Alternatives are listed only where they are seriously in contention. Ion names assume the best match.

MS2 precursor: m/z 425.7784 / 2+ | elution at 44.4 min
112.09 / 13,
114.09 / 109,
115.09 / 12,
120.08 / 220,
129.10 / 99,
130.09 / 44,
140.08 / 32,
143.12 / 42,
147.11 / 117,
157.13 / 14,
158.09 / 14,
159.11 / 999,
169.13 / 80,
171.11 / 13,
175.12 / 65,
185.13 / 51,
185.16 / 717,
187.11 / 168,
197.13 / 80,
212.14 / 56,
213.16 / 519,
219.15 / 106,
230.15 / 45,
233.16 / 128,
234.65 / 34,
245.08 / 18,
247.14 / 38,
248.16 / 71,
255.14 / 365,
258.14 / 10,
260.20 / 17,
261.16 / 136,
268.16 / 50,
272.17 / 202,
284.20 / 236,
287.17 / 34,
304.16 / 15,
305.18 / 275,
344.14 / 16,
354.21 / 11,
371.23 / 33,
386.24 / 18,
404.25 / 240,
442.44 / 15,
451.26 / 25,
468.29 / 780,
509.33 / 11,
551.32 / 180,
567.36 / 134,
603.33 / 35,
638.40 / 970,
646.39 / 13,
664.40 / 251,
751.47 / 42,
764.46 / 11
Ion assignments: 175.12 [y(1) +R], 272.17 [y(2) +P], 468.29 [y(4) +PV], 234.65 [y(4) 2+], 567.36 [y(5) +V], 638.40 [y(6) +A], 751.47 [y(7) +I], 213.16 [b(2) +VI], 284.20 [b(3) +A], 158.09 [y(1)-NH3], 255.14 [y(2)-NH3], 354.21 [y(3)-NH3], 451.26 [y(4)-NH3], 185.16 [a(2)], 143.12 [internal-AV-CO], 157.13 [internal-IA-CO], 169.13 [internal-VP-CO], 171.11 [internal-AV], 185.13 [internal-IA], 197.13 [internal-VP], 268.16 [internal-AVP], 112.09 [imm R-NH3]
Proposed peptides: {"VIAVPVPR": "high"}
Modifications: none; Intensity explained: 56%; Cleavages seen: 6 of 7; Protein match: Glutaconate CoA-transferase subunit A (HMPREF9195_01431, A0AA87NU66); Residues: 166-173; Precursor neutral mass: 849.542 Da
Another precursor seems to contribute: SVLFVGTK [z=2] - 147.11 [y(1)], 187.11 [b(2)], 248.16 [y(2)], 305.18 [y(3)], 404.25 [y(4)], 551.32 [y(5)], 664.40 [y(6)]

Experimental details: Sample details: material: cell pellet. The sample was digested using trypsin. Tandem mass spectra were obtained on Q Exactive.